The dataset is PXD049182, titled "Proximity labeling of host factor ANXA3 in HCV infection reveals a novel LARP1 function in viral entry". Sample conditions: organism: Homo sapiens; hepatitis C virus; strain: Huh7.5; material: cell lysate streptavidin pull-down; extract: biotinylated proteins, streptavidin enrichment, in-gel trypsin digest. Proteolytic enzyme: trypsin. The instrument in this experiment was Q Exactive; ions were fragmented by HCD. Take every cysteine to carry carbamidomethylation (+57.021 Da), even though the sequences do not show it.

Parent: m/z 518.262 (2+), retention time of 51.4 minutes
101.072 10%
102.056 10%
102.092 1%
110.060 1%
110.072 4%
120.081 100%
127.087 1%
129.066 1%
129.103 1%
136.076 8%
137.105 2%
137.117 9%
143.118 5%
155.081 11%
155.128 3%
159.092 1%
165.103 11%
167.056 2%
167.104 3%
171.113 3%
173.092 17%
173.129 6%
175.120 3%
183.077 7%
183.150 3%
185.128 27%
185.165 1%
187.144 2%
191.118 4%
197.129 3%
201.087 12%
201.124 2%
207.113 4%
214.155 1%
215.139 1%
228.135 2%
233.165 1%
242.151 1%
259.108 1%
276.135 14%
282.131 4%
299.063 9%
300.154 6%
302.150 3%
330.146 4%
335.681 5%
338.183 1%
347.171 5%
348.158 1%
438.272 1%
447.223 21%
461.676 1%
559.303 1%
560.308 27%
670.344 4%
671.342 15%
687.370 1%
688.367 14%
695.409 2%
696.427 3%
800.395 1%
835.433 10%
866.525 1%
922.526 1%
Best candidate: EAFQLFDR(+10.01), confident
Modifications: a heavy SILAC label on R8
Elemental formula: C41[13C]6H68N8[15N]4O14
Calculated mass: 1034.5061 Da
Intensity explained: 70%
Cleavages seen: 6 of 7
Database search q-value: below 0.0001
Protein: Myosin light polypeptide 6 (MYL6, P60660)
Position in protein: 14-21
Residues whose order the peaks leave open: E1-A2
Labelled peaks:
101.072 10% <imm Q>
102.056 10% <a1>
102.092 1% <?>
110.060 1% <?>
110.072 4% <?>
120.081 100% <imm F>
127.087 1% <?>
129.066 1% <?>
129.103 1% <?>
136.076 8% <?>
137.105 2% <?>
137.117 9% <?>
143.118 5% <?>
155.081 11% <?>
155.128 3% <?>
159.092 1% <?>
165.103 11% <?>
167.056 2% <?>
167.104 3% <?>
171.113 3% <?>
173.092 17% <a2>
173.129 6% <?>
175.120 3% <?>
183.077 7% <b2-H2O>
183.150 3% <?>
185.128 27% <y1>
185.165 1% <?>
187.144 2% <?>
191.118 4% <?>
197.129 3% <?>
201.087 12% <b2>
201.124 2% <?>
207.113 4% <?>
214.155 1% <QL-CO internal>
215.139 1% <?>
228.135 2% <?>
233.165 1% <?>
242.151 1% <QL internal>
259.108 1% <?>
276.135 14% <FQ internal>
282.131 4% <?>
299.063 9% <?>
300.154 6% <y2>
302.150 3% <?>
330.146 4% <b3-H2O>
335.681 5% <y5-H2O^2+>
338.183 1% <?>
347.171 5% <AFQ internal>
348.158 1% <b3>
438.272 1% <?>
447.223 21% <y3>
461.676 1% <?>
559.303 1% <?>
560.308 27% <y4>
670.344 4% <?>
671.342 15% <y5-NH3>
687.370 1% <?>
688.367 14% <y5>
695.409 2% <?>
696.427 3% <?>
800.395 1% <?>
835.433 10% <y6>
866.525 1% <?>
922.526 1% <?>